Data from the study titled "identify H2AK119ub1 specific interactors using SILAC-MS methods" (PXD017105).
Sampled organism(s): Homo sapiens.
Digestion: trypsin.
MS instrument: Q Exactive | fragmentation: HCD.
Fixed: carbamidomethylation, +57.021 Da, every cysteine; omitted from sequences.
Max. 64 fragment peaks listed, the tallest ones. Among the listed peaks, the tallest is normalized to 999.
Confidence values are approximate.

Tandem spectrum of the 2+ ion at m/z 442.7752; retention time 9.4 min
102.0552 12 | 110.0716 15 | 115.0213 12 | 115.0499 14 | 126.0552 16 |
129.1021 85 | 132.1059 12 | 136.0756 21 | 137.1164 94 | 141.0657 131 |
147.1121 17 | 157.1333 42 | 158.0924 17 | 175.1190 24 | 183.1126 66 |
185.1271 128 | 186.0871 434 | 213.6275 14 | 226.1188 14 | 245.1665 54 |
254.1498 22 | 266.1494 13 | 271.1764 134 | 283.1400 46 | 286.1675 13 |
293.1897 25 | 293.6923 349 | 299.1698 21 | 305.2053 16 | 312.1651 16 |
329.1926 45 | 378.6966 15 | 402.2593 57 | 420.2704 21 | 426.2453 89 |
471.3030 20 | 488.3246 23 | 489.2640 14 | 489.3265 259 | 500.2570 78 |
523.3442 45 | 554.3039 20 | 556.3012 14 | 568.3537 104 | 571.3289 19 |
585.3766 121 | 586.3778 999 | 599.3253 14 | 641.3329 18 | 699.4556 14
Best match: GGALPPAK(+8.01)R(+10.01)
Assignment confidence: 0.98
Could also be: n/a
Molecular formula: C26[13C]12H67N7[15N]6O10
Calculated mass: 883.5359 Da
Intensity explained: 65%
Protein match: Treacle protein (TCOF1, Q13428)
Location: 254-262
Observed mass: 883.536 Da
Peak annotations:
- b2, 115.0499
- a3, 158.0924
- y1, 185.1271
- b3, 186.0871
- y4++, 245.1665
- internal-PPA, 266.1494
- a4, 271.1764
- y5++, 293.6923
- b4, 299.1698
- internal-PAK(+8.01), 305.2053
- internal-PPAK(+8.01), 402.2593
- y4, 489.3265
- y5, 586.3778
- y6, 699.4556